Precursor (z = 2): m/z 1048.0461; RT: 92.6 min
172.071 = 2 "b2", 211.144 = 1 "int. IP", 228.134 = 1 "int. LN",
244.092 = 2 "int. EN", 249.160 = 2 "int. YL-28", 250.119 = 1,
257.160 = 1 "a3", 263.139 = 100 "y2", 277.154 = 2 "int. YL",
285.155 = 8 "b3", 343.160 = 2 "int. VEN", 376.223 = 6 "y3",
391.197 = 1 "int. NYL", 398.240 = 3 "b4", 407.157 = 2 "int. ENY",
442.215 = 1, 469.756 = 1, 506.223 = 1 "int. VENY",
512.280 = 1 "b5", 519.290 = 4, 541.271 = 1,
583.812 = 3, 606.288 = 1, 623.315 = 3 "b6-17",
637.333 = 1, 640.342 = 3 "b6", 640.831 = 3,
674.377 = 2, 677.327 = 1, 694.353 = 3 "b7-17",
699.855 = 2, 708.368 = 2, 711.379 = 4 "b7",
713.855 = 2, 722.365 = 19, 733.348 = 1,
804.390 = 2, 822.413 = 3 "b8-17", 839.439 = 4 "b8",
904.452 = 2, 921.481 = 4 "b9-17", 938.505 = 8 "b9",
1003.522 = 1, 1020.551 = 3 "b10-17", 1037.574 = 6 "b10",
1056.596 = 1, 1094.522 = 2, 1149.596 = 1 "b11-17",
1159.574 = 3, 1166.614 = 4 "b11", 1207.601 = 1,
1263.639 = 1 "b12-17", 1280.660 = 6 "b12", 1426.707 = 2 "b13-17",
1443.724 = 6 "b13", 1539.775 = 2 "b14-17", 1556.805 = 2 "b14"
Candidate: NGILNQAQVVENYLYIPF (very strong)
Chemical formula: C98H147N23O28; Calculated mass: 2094.0786 Da; Precursor error: -0.5 ppm; Share of listed intensity explained: 78%; Bonds covered: 15 of 17; Taxon: Psylliodes chrysocephalus; Measured neutral mass: 2094.078 Da; Peptide ends: one end was not made by the enzyme; Order taken from the database: N1-G2, P17-F18

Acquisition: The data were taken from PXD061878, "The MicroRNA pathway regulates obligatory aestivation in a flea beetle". The sample was taken from Psylliodes chrysocephalus. Sample conditions: material: whole body, adult females (pool of 4). Cleavage enzyme: trypsin. Acquisition details: instrument Q Exactive, fragmentation HCD.